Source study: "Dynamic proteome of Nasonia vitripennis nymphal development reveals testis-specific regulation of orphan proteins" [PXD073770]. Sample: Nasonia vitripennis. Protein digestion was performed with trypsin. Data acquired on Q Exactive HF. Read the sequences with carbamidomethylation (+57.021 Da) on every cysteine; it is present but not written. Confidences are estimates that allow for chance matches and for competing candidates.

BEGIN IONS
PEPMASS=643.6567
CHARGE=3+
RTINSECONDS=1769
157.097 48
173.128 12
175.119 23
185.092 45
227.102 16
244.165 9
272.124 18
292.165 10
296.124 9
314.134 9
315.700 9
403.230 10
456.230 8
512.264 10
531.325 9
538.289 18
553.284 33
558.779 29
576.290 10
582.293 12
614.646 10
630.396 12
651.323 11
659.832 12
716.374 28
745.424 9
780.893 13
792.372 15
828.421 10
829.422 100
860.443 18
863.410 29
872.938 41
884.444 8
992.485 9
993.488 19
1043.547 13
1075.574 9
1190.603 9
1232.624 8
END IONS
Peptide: SPSPEIQDSKDDVKLDR, 99%
Modifications: none; Chemical formula: C80H133N23O32; Matched intensity: 73%; Bonds covered: 14 of 16; Measured neutral mass: 1927.948 Da
Explained peaks: 175.119 = y1, 403.230 = y3, 531.325 = y4, 630.396 = y5, 315.700 = y5^2, 745.424 = y6, 860.443 = y7, 1075.574 = y9, 538.289 = y9^2, 1190.603 = y10, 659.832 = y11^2, 716.374 = y12^2, 780.893 = y13^2, 829.422 = y14^2, 553.284 = y14^3, 872.938 = y15^2, 582.293 = y15^3, 614.646 = y16^3, 185.092 = b2, 272.124 = b3, 651.323 = y11-NH3^2, 157.097 = a2, 227.102 = int. PE, 296.124 = int. SPE-H2O, 314.134 = int. SPE